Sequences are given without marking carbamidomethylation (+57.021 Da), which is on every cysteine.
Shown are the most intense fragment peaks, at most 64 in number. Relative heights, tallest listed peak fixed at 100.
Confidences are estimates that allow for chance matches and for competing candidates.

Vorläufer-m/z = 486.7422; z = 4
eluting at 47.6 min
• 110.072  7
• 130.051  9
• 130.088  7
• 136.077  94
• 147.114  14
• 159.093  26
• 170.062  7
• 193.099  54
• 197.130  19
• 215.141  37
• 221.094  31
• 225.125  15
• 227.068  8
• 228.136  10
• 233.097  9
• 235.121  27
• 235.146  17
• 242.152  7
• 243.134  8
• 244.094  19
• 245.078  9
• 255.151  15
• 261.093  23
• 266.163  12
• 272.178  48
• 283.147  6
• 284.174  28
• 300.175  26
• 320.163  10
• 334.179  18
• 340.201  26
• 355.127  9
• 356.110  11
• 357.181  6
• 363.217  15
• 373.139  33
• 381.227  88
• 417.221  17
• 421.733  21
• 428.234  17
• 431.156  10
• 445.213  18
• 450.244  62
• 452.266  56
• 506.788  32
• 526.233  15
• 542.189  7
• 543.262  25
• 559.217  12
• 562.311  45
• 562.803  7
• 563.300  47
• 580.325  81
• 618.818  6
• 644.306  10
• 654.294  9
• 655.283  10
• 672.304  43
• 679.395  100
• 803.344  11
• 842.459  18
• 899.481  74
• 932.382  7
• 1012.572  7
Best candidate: WIQDEMELGYVQAPHK
Posterior probability: 99%
Share of listed intensity explained: 87%
Bonds covered: 14 of 15
From protein: Protein-arginine deiminase type-3 (PADI3, Q9ULW8)
Protein's organism: Homo sapiens
Residues whose order the peaks leave open: W1-I2
Peaks accounted for:
• 110.072  7 (imm(H))
• 130.051  9 (unassigned)
• 130.088  7 (y1-NH3)
• 136.077  94 (imm(Y))
• 147.114  14 (y1)
• 159.093  26 (imm(W))
• 170.062  7 (unassigned)
• 193.099  54 (int GY-CO)
• 197.130  19 (unassigned)
• 215.141  37 (int EL-CO)
• 221.094  31 (int GY)
• 225.125  15 (int EL-H2O)
• 227.068  8 (int DE-H2O)
• 228.136  10 (int VQ)
• 233.097  9 (int EM-CO)
• 235.121  27 (int PH)
• 235.146  17 (unassigned)
• 242.152  7 (int IQ)
• 243.134  8 (int EL)
• 244.094  19 (int QD)
• 245.078  9 (int DE)
• 255.151  15 (unassigned)
• 261.093  23 (int EM)
• 266.163  12 (y2-H2O)
• 272.178  48 (a2)
• 283.147  6 (unassigned)
• 284.174  28 (y2)
• 300.175  26 (b2)
• 320.163  10 (int GYV)
• 334.179  18 (int LGY)
• 340.201  26 (y6 2+)
• 355.127  9 (int QDE-H2O)
• 356.110  11 (unassigned)
• 357.181  6 (int IQD)
• 363.217  15 (y3-H2O)
• 373.139  33 (int QDE)
• 381.227  88 (y3)
• 417.221  17 (unassigned)
• 421.733  21 (y7 2+)
• 428.234  17 (b3)
• 431.156  10 (unassigned)
• 445.213  18 (unassigned)
• 450.244  62 (y8 2+)
• 452.266  56 (y4)
• 506.788  32 (y9 2+)
• 526.233  15 (b4-NH3)
• 542.189  7 (unassigned)
• 543.262  25 (b4)
• 559.217  12 (unassigned)
• 562.311  45 (unassigned)
• 562.803  7 (unassigned)
• 563.300  47 (y5-NH3)
• 580.325  81 (y5)
• 618.818  6 (unassigned)
• 644.306  10 (a5)
• 654.294  9 (b5-H2O)
• 655.283  10 (b5-NH3)
• 672.304  43 (b5)
• 679.395  100 (y6)
• 803.344  11 (b6)
• 842.459  18 (y7)
• 899.481  74 (y8)
• 932.382  7 (b7)
• 1012.572  7 (y9)

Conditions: Species sampled: Homo sapiens. The proteins were cleaved with trypsin. MS/MS fragmentation: HCD.